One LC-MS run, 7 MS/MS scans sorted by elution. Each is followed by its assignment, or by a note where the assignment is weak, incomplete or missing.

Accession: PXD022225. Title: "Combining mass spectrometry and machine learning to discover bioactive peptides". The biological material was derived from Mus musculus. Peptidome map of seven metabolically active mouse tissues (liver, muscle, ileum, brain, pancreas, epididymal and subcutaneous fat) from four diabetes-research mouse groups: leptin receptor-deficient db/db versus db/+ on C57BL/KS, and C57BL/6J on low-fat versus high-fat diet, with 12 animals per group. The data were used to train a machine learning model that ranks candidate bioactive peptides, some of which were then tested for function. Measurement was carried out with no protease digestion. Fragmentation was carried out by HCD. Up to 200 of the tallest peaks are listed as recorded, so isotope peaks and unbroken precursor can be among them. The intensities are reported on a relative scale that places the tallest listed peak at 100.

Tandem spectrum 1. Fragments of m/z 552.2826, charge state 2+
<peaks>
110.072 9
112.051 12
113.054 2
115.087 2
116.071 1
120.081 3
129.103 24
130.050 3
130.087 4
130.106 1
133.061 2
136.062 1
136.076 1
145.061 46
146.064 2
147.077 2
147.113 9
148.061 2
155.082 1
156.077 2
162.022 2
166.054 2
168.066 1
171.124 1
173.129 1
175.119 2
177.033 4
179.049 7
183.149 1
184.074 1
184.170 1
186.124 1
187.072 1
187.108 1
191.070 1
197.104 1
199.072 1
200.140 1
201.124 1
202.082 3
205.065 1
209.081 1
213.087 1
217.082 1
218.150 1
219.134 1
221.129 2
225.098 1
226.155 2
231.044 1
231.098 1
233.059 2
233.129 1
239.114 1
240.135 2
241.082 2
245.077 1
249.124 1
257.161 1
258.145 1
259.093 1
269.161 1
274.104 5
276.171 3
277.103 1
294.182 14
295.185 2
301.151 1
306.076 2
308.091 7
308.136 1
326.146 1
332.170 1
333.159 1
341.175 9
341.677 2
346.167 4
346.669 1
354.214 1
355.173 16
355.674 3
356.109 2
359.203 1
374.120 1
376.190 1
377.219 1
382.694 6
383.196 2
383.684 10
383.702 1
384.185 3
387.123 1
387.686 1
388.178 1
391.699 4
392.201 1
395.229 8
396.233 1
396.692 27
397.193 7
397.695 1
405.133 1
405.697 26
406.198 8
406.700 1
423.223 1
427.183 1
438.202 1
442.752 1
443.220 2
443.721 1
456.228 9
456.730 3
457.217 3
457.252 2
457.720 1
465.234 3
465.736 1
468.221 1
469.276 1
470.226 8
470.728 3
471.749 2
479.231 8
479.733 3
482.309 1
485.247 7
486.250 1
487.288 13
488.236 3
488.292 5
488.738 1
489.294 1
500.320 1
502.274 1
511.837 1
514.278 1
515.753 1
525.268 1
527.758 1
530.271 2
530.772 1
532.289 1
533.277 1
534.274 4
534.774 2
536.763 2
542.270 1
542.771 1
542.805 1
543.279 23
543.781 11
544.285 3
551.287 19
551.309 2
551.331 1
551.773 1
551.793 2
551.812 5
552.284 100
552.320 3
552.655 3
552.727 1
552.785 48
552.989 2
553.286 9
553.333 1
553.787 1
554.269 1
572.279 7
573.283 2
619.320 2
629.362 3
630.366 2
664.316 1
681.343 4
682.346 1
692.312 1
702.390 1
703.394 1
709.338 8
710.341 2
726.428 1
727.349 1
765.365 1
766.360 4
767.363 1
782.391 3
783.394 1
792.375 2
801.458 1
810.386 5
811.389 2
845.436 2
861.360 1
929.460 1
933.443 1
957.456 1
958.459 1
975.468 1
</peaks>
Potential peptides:
#1 KTFSNMTKF 35%
Assignments:
m/z 120.081: imm(F)
m/z 276.171: y(2)-H2O
m/z 294.182: y(2)
m/z 295.185: y(2) M+1
m/z 346.167: b(6)-H2O²⁺
m/z 346.669: b(6)-H2O²⁺ M+1
m/z 355.173: b(6)²⁺
m/z 355.674: b(6)²⁺ M+1
m/z 377.219: b(3)
m/z 395.229: y(3)
m/z 396.233: y(3) M+1
m/z 396.692: b(7)-H2O²⁺
m/z 397.193: b(7)-H2O²⁺ M+1
m/z 397.695: b(7)-H2O²⁺ M+2
m/z 405.697: b(7)²⁺
m/z 406.198: b(7)²⁺ M+1
m/z 406.700: b(7)²⁺ M+2
m/z 479.231: y(8)-H2O²⁺
m/z 479.733: y(8)-H2O²⁺ M+1
m/z 488.236: y(8)²⁺
m/z 488.738: y(8)²⁺ M+1
m/z 543.279: parent-H2O²⁺
m/z 543.781: parent-H2O²⁺ M+1
m/z 544.285: parent-H2O²⁺ M+2
m/z 552.284: parent²⁺
m/z 681.343: a(6)
m/z 682.346: a(6) M+1
m/z 692.312: b(6)-NH3
m/z 709.338: b(6)
m/z 710.341: b(6) M+1
m/z 727.349: y(6)
m/z 782.391: a(7)
m/z 783.394: a(7) M+1
m/z 792.375: b(7)-H2O
m/z 810.386: b(7)
m/z 811.389: b(7) M+1
m/z 957.456: y(8)-H2O
m/z 958.459: y(8)-H2O M+1
m/z 975.468: y(8)

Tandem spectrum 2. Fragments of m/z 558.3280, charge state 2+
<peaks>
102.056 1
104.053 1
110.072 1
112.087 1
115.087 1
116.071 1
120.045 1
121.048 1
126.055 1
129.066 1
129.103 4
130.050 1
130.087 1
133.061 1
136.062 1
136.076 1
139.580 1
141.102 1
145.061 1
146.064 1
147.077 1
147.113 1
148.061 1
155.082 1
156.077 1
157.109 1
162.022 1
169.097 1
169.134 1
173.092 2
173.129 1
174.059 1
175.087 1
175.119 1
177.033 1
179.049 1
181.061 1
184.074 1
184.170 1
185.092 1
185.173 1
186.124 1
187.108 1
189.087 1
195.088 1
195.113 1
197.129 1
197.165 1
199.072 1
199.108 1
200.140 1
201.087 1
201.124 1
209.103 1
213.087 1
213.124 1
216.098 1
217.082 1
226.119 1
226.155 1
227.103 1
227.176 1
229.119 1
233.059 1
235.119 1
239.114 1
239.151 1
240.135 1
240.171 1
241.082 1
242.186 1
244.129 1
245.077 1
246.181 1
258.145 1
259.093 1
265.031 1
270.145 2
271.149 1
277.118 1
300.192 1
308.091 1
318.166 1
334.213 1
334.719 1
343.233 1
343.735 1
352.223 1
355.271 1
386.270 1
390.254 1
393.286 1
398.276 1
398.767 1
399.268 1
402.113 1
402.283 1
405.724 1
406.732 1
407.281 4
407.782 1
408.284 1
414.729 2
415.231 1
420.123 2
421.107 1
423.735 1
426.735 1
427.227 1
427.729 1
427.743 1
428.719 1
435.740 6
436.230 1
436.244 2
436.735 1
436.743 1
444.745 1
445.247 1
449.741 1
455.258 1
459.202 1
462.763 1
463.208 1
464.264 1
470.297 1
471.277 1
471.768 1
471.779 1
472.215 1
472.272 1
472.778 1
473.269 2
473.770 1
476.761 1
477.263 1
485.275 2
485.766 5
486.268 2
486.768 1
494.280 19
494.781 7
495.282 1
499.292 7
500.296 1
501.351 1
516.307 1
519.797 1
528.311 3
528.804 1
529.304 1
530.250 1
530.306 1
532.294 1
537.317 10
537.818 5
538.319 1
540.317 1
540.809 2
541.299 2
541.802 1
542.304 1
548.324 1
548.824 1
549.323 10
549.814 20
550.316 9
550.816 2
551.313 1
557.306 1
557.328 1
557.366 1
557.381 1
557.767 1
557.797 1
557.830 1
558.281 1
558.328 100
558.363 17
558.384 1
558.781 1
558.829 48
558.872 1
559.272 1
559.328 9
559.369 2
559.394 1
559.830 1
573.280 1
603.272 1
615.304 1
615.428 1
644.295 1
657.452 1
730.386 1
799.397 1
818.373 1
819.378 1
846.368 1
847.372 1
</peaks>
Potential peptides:
#1 (+42.01)-MERRVRVK 98%
Assignments:
m/z 102.056: imm(E)
m/z 104.053: imm(M)
m/z 112.087: imm(R-NH3)
m/z 129.103: y(1)-H2O
m/z 130.087: y(1)-NH3
m/z 147.113: y(1)
m/z 174.059: b(1)
m/z 246.181: y(2)
m/z 398.767: y(6)-NH3²⁺
m/z 399.268: y(6)-NH3²⁺ M+1
m/z 402.283: y(3)
m/z 407.281: y(6)²⁺
m/z 407.782: y(6)²⁺ M+1
m/z 408.284: y(6)²⁺ M+2
m/z 426.735: b(6)-H2O²⁺
m/z 427.227: b(6)-NH3²⁺
m/z 427.729: b(6)-NH3²⁺ M+1
m/z 435.740: b(6)²⁺
m/z 436.244: b(6)²⁺ M+1
m/z 436.743: b(6)²⁺ M+2
m/z 459.202: b(3)
m/z 476.761: b(7)-NH3²⁺
m/z 477.263: b(7)-NH3²⁺ M+1
m/z 485.275: b(7)²⁺
m/z 501.351: y(4)
m/z 549.323: parent-H2O²⁺
m/z 549.814: parent-NH3²⁺
m/z 550.316: parent-NH3²⁺ M+1
m/z 550.816: parent-NH3²⁺ M+2
m/z 551.313: parent-NH3²⁺ M+3
m/z 558.328: parent²⁺
m/z 615.304: b(4)
m/z 657.452: y(5)

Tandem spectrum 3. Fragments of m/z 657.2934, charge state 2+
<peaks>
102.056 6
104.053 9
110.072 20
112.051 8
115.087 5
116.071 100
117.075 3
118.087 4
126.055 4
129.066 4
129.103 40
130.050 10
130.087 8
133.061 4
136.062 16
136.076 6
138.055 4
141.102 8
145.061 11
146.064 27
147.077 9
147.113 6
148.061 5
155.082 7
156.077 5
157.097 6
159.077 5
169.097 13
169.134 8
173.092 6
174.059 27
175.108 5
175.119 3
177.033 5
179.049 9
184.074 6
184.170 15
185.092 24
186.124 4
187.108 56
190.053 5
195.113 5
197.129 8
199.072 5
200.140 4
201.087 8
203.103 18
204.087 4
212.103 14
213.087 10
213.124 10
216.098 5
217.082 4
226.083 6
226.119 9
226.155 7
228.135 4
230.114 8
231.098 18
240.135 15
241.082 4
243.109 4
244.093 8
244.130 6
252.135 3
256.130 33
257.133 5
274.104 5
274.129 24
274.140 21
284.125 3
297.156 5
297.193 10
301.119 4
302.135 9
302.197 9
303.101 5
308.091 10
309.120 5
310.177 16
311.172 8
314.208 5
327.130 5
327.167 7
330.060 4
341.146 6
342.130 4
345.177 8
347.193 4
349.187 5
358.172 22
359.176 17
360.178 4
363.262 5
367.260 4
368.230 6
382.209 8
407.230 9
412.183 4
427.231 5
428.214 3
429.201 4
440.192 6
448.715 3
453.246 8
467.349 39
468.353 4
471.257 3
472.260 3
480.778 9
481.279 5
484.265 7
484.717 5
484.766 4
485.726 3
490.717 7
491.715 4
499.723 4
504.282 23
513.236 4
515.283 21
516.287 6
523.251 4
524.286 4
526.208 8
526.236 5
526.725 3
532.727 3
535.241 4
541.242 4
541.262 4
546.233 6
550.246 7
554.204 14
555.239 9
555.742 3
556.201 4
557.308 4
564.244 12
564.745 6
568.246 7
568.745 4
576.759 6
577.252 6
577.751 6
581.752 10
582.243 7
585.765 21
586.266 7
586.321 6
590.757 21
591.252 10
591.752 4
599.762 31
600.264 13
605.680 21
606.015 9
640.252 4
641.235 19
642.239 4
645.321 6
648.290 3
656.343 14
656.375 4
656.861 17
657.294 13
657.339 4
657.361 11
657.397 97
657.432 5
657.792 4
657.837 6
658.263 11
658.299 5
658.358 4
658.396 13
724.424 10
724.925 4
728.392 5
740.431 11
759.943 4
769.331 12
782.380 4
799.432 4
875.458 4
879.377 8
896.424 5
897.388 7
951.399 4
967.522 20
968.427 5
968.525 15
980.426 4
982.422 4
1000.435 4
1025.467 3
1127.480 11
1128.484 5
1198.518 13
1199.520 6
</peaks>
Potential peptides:
#1 (+42.01)-MENHSKQTEAP 98%
Assignments:
m/z 102.056: imm(E)
m/z 104.053: imm(M)
m/z 110.072: imm(H)
m/z 116.071: y(1)
m/z 117.075: y(1) M+1
m/z 146.064: a(1)
m/z 169.097: y(2)-H2O
m/z 174.059: b(1)
m/z 187.108: y(2)
m/z 284.125: int(TEA-H2O)
m/z 302.135: int(TEA)
m/z 303.101: b(2)
m/z 440.192: b(7)-H2O²⁺
m/z 490.717: b(8)-H2O²⁺
m/z 499.723: b(8)²⁺
m/z 526.208: a(4)
m/z 554.204: b(4)
m/z 555.239: b(9)-H2O²⁺
m/z 555.742: b(9)-H2O²⁺ M+1
m/z 564.244: b(9)²⁺
m/z 564.745: b(9)²⁺ M+1
m/z 590.757: b(10)-H2O²⁺
m/z 599.762: b(10)²⁺
m/z 600.264: b(10)²⁺ M+1
m/z 641.235: b(5)
m/z 642.239: b(5) M+1
m/z 648.290: parent-H2O²⁺
m/z 657.294: parent²⁺
m/z 769.331: b(6)
m/z 879.377: b(7)-H2O
m/z 897.388: b(7)
m/z 980.426: b(8)-H2O
m/z 1127.480: b(9)
m/z 1128.484: b(9) M+1
m/z 1198.518: b(10)
m/z 1199.520: b(10) M+1

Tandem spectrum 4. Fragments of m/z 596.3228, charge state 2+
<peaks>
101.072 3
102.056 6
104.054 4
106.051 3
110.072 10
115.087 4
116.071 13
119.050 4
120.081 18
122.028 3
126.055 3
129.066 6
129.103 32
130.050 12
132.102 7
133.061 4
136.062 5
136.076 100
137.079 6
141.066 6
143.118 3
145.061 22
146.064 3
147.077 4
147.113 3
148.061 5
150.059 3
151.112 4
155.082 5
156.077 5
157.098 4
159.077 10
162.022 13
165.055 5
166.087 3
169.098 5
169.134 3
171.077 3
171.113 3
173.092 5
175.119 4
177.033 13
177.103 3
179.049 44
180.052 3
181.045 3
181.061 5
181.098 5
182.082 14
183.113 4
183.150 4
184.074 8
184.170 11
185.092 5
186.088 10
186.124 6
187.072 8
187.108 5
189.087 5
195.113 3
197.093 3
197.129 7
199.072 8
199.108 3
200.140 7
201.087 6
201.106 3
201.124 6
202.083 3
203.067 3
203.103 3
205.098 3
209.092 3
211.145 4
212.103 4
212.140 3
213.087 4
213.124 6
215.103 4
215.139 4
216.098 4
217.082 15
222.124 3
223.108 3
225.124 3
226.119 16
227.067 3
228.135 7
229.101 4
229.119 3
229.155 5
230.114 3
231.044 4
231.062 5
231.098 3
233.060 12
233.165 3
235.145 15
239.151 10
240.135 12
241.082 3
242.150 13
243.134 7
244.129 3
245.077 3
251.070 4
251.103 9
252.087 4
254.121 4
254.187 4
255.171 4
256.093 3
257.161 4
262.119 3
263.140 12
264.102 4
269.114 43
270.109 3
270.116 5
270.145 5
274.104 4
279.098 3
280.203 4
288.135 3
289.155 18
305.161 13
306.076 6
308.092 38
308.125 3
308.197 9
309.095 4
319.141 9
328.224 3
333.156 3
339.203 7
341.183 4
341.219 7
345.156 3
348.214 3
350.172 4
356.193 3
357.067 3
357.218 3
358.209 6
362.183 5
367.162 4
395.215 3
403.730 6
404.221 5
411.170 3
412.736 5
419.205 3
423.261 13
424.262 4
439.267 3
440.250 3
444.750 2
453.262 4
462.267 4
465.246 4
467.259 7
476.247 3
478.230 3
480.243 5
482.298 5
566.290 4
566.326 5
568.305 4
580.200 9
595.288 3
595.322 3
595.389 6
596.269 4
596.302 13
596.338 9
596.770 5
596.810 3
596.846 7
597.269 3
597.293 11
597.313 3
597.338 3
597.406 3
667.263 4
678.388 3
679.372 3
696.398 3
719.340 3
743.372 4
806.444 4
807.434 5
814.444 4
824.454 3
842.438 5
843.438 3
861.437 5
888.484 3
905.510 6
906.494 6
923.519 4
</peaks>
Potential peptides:
#1 QKTPQIQVYS 65%
Assignments:
m/z 101.072: a(1)
m/z 106.051: y(1)
m/z 136.076: imm(Y)
m/z 137.079: imm(Y) M+1
m/z 239.151: b(2)-H2O
m/z 240.135: b(2)-NH3
m/z 251.103: y(2)-H2O
m/z 257.161: b(2)
m/z 269.114: y(2)
m/z 270.116: y(2) M+1
m/z 339.203: int(PQI)
m/z 341.183: b(3)-NH3
m/z 341.219: int(IQV)
m/z 350.172: y(3)-H2O
m/z 358.209: b(3)
m/z 403.730: b(7)-H2O²⁺
m/z 404.221: b(7)-NH3²⁺
m/z 412.736: b(7)²⁺
m/z 440.250: int(TPQI)
m/z 453.262: b(8)-H2O²⁺
m/z 462.267: b(8)²⁺
m/z 467.259: int(PQIQ)
m/z 478.230: y(4)-H2O
m/z 566.290: b(5)-NH3
m/z 678.388: b(6)-H2O
m/z 679.372: b(6)-NH3
m/z 807.434: b(7)-NH3

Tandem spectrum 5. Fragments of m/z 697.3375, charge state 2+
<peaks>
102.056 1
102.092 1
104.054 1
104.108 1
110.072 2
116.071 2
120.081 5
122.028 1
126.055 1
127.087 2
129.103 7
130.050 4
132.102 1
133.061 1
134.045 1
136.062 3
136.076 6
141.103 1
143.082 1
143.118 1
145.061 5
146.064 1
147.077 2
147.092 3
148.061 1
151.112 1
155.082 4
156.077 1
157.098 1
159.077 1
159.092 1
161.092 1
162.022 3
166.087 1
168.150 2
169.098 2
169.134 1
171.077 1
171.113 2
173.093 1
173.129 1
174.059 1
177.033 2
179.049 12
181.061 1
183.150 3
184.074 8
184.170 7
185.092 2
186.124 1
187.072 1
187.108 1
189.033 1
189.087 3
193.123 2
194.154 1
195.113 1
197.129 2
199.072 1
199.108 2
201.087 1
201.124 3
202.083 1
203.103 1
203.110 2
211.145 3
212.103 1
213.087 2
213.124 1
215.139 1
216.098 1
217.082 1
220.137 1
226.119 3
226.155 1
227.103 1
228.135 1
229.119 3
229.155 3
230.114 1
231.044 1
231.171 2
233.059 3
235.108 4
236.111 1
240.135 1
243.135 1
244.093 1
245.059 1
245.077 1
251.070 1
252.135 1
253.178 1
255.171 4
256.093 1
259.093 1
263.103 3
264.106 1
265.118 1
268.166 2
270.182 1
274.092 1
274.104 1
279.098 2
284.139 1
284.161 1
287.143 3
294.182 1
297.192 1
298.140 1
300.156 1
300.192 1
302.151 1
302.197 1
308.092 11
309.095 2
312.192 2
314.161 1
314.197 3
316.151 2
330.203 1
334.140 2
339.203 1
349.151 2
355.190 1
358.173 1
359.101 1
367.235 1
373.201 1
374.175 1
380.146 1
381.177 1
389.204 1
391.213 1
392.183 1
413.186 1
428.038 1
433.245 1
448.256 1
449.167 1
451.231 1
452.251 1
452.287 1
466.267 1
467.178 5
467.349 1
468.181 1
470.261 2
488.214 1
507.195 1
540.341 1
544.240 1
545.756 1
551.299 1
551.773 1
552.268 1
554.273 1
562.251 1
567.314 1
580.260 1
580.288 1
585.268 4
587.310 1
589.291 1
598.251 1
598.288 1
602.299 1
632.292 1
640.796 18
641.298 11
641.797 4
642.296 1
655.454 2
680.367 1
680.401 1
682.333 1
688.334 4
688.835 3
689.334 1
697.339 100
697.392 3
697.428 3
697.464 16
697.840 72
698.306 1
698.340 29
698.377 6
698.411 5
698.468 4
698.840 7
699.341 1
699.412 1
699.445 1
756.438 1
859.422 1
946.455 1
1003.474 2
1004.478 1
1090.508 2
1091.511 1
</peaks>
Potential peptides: unknown

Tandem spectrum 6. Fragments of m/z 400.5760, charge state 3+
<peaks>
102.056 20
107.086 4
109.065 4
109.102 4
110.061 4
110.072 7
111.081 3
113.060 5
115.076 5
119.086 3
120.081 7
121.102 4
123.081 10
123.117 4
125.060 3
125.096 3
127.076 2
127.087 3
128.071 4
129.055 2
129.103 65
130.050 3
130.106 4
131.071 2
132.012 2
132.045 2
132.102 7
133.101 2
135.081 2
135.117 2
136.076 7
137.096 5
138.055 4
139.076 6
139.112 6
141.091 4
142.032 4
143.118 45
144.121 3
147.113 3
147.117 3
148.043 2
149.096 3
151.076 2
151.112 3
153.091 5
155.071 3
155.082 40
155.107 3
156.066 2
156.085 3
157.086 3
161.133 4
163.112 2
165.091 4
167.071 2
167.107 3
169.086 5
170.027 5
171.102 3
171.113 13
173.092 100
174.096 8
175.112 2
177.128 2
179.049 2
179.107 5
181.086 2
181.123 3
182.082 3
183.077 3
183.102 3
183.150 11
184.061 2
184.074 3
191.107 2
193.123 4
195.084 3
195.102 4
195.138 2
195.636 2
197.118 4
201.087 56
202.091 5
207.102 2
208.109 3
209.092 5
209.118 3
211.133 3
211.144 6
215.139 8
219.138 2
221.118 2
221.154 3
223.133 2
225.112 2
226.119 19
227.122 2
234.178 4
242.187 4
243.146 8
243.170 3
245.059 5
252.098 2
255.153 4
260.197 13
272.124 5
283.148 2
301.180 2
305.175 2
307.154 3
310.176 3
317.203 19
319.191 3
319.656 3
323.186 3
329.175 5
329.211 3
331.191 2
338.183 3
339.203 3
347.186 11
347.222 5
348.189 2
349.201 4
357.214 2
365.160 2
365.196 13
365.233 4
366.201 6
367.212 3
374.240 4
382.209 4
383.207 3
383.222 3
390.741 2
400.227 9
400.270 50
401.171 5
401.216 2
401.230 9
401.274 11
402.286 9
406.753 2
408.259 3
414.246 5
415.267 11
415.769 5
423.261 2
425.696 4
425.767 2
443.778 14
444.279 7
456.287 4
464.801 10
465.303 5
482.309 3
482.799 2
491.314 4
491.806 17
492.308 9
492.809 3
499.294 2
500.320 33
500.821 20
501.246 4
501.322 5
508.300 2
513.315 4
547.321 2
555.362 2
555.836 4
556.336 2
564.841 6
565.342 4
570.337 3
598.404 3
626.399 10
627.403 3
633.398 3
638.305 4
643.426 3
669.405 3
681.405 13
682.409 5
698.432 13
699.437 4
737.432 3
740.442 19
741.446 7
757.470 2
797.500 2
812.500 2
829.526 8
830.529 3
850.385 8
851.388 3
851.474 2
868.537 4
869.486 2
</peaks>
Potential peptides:
#1 AEAVSRVLNKL 98%
Assignments:
m/z 102.056: imm(E)
m/z 132.102: y(1)
m/z 173.092: a(2)
m/z 174.096: a(2) M+1
m/z 183.077: b(2)-H2O
m/z 201.087: b(2)
m/z 202.091: b(2) M+1
m/z 242.187: y(2)-H2O
m/z 243.170: y(2)-NH3
m/z 260.197: y(2)
m/z 272.124: b(3)
m/z 357.214: y(3)-NH3
m/z 374.240: y(3)
m/z 406.753: y(7)-NH3²⁺
m/z 414.246: int(AVSR)
m/z 415.267: y(7)²⁺
m/z 415.769: y(7)²⁺ M+1
m/z 456.287: y(8)-NH3²⁺
m/z 464.801: y(8)²⁺
m/z 465.303: y(8)²⁺ M+1
m/z 491.314: y(9)-H2O²⁺
m/z 491.806: y(9)-NH3²⁺
m/z 492.308: y(9)-NH3²⁺ M+1
m/z 492.809: y(9)-NH3²⁺ M+2
m/z 500.320: y(9)²⁺
m/z 500.821: y(9)²⁺ M+1
m/z 501.322: y(9)²⁺ M+2
m/z 555.836: y(10)-H2O²⁺
m/z 556.336: y(10)-H2O²⁺ M+1
m/z 564.841: y(10)²⁺
m/z 565.342: y(10)²⁺ M+1
m/z 812.500: y(7)-NH3
m/z 829.526: y(7)
m/z 830.529: y(7) M+1

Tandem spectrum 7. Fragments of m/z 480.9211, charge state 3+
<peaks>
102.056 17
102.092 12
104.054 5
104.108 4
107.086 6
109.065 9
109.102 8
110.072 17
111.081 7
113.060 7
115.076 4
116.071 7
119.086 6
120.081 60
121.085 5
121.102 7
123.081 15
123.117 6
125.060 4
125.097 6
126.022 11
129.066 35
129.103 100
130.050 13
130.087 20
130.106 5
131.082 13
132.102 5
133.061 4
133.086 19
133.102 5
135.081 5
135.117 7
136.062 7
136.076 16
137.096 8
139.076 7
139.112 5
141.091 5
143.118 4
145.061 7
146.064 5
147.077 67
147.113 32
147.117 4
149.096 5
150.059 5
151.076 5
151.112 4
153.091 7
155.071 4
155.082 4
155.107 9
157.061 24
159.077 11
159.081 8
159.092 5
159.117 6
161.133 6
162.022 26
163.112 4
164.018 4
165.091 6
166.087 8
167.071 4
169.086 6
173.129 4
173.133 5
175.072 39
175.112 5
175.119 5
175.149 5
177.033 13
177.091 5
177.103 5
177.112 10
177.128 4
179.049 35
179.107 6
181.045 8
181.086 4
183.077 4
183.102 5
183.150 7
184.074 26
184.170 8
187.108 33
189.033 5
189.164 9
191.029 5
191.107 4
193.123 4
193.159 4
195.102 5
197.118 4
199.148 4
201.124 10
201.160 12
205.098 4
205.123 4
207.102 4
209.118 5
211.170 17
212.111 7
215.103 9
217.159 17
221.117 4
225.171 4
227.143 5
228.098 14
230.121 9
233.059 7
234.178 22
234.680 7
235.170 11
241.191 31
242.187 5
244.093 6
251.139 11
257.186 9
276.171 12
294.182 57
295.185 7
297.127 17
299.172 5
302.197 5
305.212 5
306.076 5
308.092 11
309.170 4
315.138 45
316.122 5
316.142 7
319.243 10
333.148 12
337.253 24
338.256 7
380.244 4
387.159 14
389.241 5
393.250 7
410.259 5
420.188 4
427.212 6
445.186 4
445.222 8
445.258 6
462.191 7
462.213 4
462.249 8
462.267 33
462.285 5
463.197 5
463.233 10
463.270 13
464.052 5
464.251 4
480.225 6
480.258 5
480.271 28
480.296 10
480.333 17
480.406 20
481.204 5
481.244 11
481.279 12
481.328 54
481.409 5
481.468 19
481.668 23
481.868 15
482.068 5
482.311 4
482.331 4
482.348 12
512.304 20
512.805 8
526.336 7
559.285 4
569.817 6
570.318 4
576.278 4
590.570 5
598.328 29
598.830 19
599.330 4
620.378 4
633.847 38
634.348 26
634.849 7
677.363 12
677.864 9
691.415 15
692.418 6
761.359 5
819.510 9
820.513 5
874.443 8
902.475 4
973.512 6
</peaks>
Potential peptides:
#1 SSAGDGFKANLVFK 99%
Assignments:
m/z 120.081: imm(F)
m/z 121.085: imm(F) M+1
m/z 129.103: y(1)-H2O
m/z 130.087: y(1)-NH3
m/z 130.106: y(1)-H2O M+1
m/z 147.077: a(2)
m/z 147.113: y(1)
m/z 157.061: b(2)-H2O
m/z 175.072: b(2)
m/z 228.098: b(3)-H2O
m/z 244.093: int(AGD)
m/z 276.171: y(2)-H2O
m/z 294.182: y(2)
m/z 295.185: y(2) M+1
m/z 299.172: int(ANL)
m/z 393.250: y(3)
m/z 410.259: y(7)²⁺
m/z 512.304: y(9)²⁺
m/z 512.805: y(9)²⁺ M+1
m/z 569.817: y(10)²⁺
m/z 570.318: y(10)²⁺ M+1
m/z 598.328: y(11)²⁺
m/z 598.830: y(11)²⁺ M+1
m/z 599.330: y(11)²⁺ M+2
m/z 620.378: y(5)
m/z 633.847: y(12)²⁺
m/z 634.348: y(12)²⁺ M+1
m/z 634.849: y(12)²⁺ M+2
m/z 677.363: y(13)²⁺
m/z 677.864: y(13)²⁺ M+1
m/z 691.415: y(6)
m/z 692.418: y(6) M+1
m/z 819.510: y(7)
m/z 820.513: y(7) M+1